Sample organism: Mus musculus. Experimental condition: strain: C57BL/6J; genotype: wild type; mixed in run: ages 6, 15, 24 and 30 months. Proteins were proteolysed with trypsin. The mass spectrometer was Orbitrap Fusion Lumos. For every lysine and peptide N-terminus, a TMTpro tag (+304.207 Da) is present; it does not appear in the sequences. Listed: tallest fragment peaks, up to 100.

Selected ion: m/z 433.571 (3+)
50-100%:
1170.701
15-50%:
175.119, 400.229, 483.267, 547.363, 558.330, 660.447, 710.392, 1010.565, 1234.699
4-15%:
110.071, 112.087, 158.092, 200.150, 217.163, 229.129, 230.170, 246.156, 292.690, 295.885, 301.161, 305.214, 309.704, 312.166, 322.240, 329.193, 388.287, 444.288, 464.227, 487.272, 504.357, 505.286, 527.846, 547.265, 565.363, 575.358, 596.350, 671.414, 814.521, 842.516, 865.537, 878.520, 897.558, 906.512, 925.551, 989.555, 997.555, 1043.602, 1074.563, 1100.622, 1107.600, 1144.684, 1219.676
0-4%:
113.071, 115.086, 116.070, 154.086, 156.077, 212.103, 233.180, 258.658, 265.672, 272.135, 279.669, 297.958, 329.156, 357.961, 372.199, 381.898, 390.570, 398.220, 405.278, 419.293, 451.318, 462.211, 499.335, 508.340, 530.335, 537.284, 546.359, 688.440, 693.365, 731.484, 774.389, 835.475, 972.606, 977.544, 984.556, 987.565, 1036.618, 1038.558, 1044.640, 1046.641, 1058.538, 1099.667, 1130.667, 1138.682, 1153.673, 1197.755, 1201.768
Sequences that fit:
1) RNLM[+15.9949]AM[+15.9949]AR [99%]
Modified residues: oxidation on M4 and oxidation on M6 | Molecular formula: C46[13C]7H96N16[15N]2O15S2 | Calculated mass: 1297.6920 Da | Share of listed intensity explained: 32% | Cleavages seen: 6 of 7 | Protein: Synaptic vesicle membrane protein VAT-1 homolog (Vat1, Q62465) | Location: 309-316 | Protein's organism: Mus musculus | Precursor neutral mass: 1297.691 Da | Order not fixed by the main ion series: R1-N2
Explained peaks:
- 112.09: immonium R-NH3
- 158.09: y(1)-NH3
- 175.12: y(1)
- 229.13: y(2)-NH3
- 246.16: y(2)
- 279.67: b(2)-NH3(2+)
- 305.21: whole tag
- 329.19: y(3)-CH4SO
- 400.23: y(4)-CH4SO
- 464.23: y(4)
- 547.27: y(5)-CH4SO
- 547.36: a(2)
- 558.33: b(2)-NH3
- 575.36: b(2)
- 660.45: a(3)
- 671.41: b(3)-NH3
- 688.44: b(3)
- 774.39: y(7)-CH4SO
- 835.48: b(4)
- 842.52: b(5)-CH4SO
- 878.52: a(5)
- 906.51: b(5)
- 989.56: b(6)-CH4SO